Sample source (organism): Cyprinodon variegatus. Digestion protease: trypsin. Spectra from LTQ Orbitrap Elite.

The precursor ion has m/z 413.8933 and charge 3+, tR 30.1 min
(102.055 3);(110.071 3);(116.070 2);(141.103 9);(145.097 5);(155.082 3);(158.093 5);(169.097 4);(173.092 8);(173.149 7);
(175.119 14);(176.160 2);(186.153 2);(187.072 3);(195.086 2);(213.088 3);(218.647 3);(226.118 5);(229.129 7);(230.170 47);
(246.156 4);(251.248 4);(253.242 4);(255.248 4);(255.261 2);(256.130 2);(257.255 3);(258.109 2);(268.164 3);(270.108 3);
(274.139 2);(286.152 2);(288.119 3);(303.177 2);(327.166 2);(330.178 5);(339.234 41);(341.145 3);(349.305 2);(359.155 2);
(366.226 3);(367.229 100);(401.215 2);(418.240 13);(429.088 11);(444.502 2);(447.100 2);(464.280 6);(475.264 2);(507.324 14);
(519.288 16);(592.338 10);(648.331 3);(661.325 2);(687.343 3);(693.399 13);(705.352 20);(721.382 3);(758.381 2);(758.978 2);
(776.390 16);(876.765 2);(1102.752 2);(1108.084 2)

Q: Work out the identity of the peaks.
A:
  175.119 y(1) +R
  246.156 y(2) +A
  418.240 y(4) +AT
  519.288 y(5) +T
  648.331 y(6) +E
  705.352 y(7) +G
  776.390 y(8) +A
  367.229 b(1) +[TMT6plex]-H
  464.280 b(2) +P
  268.164 b(3)^2 +A
  592.338 b(4) +G
  721.382 b(5) +E
  158.093 y(1)-17
  229.129 y(2)-17
  330.178 y(3)-17
  401.215 y(4)-17
  687.343 y(7)-18
  758.381 y(8)-18
  339.234 a(1)
  507.324 a(3)
  141.103 int(PA-28)
  145.097 int(TA-28)
  155.082 int(TA-18)
  169.097 int(PA)
  173.092 int(TA)
  187.072 int(GE)
  226.118 int(PAG)
  256.130 int(TAT-18)
  258.109 int(AGE)
  270.108 int(GET-18)
  274.139 int(TAT)
  288.119 int(GET)
  359.155 int(AGET)
  102.055 immonium E
  110.071 immonium H
  230.170 cleaved tag

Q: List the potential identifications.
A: [TMT6plex]-HPAGETATAR
Confidence: high

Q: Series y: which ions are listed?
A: y1, y2, y4, y5, y6, y7 and y8.

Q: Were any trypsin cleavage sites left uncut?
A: Missed cleavages: none.

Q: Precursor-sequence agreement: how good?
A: Referenced to the computed m/z of 413.8930, the error is +0.8 ppm.